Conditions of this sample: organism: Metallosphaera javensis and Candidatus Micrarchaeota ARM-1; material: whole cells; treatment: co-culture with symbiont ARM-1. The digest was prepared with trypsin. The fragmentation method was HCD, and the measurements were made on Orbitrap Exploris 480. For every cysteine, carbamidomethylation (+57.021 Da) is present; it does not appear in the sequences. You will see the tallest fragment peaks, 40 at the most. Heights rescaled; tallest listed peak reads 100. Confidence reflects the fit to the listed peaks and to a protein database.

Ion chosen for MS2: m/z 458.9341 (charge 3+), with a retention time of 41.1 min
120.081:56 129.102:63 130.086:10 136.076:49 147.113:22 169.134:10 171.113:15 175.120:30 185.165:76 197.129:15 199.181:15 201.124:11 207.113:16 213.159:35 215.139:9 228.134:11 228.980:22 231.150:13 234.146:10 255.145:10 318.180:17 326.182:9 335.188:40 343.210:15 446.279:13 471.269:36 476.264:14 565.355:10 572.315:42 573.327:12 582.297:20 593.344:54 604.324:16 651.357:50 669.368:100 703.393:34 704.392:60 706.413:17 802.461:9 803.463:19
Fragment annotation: 120.081 [immonium F] | 171.113 [int. VA] | 175.120 [y(1)] | 255.145 [y(2)-NH3] | 318.180 [int. FVA] | 326.182 [y(3)-NH3] | 335.188 [y(6)^2+] | 343.210 [y(3)] | 446.279 [b(4)] | 471.269 [y(4)] | 572.315 [y(5)] | 593.344 [b(5)] | 651.357 [y(6)-H2O] | 669.368 [y(6)]
Candidates, best first:
1) KFVAFIPTQAPR 0.99
Calculated mass: 1373.7820 Da; Precursor error: -1.1 ppm; Backbone bonds with an ion: 7 of 11; Precursor neutral mass: 1373.780 Da; Order not shown by the fragments: K1-A4, A10-P11